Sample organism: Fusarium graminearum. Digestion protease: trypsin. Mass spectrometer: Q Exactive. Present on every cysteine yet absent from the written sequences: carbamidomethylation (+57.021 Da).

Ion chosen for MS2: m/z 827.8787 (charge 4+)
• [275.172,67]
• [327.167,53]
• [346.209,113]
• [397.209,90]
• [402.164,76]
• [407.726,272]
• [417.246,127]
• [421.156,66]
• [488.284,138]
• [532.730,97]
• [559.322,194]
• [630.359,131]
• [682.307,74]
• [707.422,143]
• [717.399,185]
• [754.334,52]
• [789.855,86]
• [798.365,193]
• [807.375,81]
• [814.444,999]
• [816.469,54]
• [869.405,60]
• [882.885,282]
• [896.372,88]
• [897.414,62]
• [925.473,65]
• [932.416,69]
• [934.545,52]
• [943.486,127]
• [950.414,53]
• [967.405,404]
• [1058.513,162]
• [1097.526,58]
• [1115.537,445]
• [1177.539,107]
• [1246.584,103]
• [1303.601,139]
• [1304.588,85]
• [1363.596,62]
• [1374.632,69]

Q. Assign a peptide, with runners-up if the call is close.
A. CPYKDTMAPIGESGAADVAAGMGDEPSAAAAAGAK (prob. 99%)

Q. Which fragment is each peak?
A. 275.172 y3, 327.167 internal-PSAA, 346.209 y4, 397.209 internal-PIGE, 407.726 y10++, 417.246 y5, 421.156 b3, 488.284 y6, 532.730 b9++, 559.322 y7, 630.359 y8, 682.307 b12++, 717.399 y9, 754.334 b14++, 789.855 b15++, 814.444 y10, 882.885 b17++, 896.372 b7, 925.473 y11-H2O, 932.416 b18++, 943.486 y11, 967.405 b8, 1058.513 y12, 1097.526 y13-H2O, 1115.537 y13, 1177.539 b10, 1246.584 y14, 1303.601 y15, 1363.596 b12, 1374.632 y16